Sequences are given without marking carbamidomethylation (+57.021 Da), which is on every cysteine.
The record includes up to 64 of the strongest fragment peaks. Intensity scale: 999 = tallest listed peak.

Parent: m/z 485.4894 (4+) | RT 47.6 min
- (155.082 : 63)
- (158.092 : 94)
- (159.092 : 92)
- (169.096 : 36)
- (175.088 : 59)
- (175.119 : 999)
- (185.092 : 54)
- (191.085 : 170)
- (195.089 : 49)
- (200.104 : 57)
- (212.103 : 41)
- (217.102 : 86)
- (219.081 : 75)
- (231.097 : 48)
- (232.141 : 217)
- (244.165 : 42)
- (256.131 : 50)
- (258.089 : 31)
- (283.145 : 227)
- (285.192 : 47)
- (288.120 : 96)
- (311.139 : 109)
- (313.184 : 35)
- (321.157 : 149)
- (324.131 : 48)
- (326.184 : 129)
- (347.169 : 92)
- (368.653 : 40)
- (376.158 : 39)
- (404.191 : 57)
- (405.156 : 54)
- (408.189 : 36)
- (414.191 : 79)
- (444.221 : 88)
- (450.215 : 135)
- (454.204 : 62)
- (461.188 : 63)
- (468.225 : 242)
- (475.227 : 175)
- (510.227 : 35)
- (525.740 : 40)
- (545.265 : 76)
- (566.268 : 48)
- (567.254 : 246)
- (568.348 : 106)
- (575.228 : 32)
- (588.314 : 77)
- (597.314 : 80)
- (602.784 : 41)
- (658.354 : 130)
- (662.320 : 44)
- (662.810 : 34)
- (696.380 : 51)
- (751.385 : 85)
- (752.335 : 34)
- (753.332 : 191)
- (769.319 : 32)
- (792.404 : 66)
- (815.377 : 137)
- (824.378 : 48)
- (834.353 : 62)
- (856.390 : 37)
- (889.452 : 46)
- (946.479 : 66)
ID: HGEHNPALHGPGFLANDR, very high
PTMs: none
Molecular formula: C84H123N29O25
Theoretical neutral mass: 1937.9245 Da
Share of listed intensity explained: 34%
Measured neutral mass: 1937.928 Da
Residues whose order the peaks leave open: H1-G2, P6-L8, N16-D17
Annotation: 158.092 (y1-NH3+), 175.119 (y1+), 195.089 (b2+), 212.103 (int GPG), 231.097 (b4++), 288.120 (b5++), 324.131 (b3+), 404.191 (y3+), 461.188 (b4+), 475.227 (y4+), 525.740 (b10++), 575.228 (b5+), 588.314 (y5+), 602.784 (b12++), 792.404 (y7+), 856.390 (b8+), 889.452 (y8+), 946.479 (y9+)

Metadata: Species: Bombyx mori. The sample: material: whole animal; time: pupa, day 3 post-pupation; stage: pupa. Cleavage enzyme: trypsin. MS instrument: Orbitrap Exploris 480 | fragmentation: HCD.